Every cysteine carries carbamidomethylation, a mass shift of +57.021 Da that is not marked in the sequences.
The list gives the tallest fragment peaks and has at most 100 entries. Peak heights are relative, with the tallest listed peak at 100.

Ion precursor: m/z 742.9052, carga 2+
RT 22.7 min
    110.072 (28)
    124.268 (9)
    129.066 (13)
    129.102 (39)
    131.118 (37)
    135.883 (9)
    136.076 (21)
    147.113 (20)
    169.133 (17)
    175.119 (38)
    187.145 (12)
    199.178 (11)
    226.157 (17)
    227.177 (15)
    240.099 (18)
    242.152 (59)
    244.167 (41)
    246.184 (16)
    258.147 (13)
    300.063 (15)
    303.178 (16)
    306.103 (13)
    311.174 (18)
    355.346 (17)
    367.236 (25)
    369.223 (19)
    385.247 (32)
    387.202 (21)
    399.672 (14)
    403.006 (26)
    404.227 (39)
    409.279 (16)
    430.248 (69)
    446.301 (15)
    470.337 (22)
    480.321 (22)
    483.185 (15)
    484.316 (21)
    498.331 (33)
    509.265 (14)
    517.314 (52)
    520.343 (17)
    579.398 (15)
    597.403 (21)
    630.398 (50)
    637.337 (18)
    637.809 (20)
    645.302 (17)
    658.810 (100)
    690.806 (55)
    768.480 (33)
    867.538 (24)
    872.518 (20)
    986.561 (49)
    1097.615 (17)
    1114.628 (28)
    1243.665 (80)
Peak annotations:
  175.12 y1
  303.18 y2
  404.23 y3
  517.31 y4
  630.40 y5
  872.52 y7
  986.56 y8
  1114.63 y9
  1243.67 y10
  242.15 b2
  387.20 y3-17
  1097.62 y9-17
Rank 1: LQEQNELIITQR
How sure: confident, 99%
Modifications: none | Matched intensity: 31% | Source protein: Cilium assembly protein DZIP1 (DZIP1, Q86YF9) | Location: 425-436 | Measured neutral mass: 1483.796 Da | Stretches of unproven order: L1-Q2, E6-L7

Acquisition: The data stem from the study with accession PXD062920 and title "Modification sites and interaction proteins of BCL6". The material is from Homo sapiens. Recorded for this sample: material: BCL6 immunocomplex gel band; extract: BCL6 immunoprecipitation, in-gel trypsin digest; treatment: bait: BCL6. The digesting enzyme was trypsin. Instrument used: Orbitrap Fusion Lumos. Fragmentation used: HCD.